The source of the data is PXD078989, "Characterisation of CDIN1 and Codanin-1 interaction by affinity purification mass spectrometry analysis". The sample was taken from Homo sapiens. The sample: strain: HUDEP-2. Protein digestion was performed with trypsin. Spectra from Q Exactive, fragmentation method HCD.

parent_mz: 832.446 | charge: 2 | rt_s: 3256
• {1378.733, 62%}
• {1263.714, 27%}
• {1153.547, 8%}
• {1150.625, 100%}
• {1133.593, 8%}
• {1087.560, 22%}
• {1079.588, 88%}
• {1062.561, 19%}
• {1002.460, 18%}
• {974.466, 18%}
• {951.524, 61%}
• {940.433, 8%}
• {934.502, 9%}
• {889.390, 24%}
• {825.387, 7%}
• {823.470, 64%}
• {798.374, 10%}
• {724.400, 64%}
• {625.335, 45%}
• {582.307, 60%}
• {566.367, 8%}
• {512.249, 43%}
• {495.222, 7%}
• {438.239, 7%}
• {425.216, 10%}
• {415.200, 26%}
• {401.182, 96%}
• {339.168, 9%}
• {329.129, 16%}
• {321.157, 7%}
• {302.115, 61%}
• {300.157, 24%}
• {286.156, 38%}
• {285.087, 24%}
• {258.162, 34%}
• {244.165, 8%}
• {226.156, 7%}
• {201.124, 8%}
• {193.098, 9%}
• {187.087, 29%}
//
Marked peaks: 425.22 y3 | 512.25 y4 | 625.34 y5 | 724.40 y6 | 823.47 y7 | 951.52 y8 | 1079.59 y9 | 1150.63 y10 | 1263.71 y11 | 1378.73 y12 | 286.16 b2 | 401.18 b3 | 321.16 y2-NH3 | 495.22 y4-NH3 | 934.50 y8-NH3 | 1062.56 y9-NH3 | 1133.59 y10-NH3 | 258.16 a2 | 201.12 internal LS | 300.16 internal DLA | 302.12 internal WD | 415.20 internal WDL
Possible identities:
  VWDLAQQVVLSSYR (prob. 99%)
PTMs: none | Formula: C76H118N20O22 | Explained intensity: 76% | Backbone bonds with an ion: 10 of 13 | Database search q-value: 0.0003 | Measured neutral mass: 1662.877 Da | Stretches of unproven order: V1-W2, S12-R14